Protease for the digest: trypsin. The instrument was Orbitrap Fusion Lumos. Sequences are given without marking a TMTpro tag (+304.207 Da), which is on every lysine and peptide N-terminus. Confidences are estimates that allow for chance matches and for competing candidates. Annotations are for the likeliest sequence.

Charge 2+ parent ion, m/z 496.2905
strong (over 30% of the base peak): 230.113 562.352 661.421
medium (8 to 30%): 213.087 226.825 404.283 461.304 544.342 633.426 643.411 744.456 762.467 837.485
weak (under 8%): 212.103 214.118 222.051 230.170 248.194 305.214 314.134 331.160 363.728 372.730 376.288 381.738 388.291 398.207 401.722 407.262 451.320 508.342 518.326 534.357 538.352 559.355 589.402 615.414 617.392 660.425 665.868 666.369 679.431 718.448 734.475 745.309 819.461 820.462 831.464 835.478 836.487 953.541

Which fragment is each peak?
212.103 → y2-H2O
213.087 → y2-NH3
230.113 → y2
305.214 → whole tag
314.134 → y3-NH3
331.160 → y3
376.288 → a1
404.283 → b1
461.304 → b2
534.357 → a3
544.342 → b3-H2O
562.352 → b3
633.426 → a4
643.411 → b4-H2O
661.421 → b4
734.475 → a5
744.456 → b5-H2O
762.467 → b5

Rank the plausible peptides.
VGTVTPN
Reliability: 0.95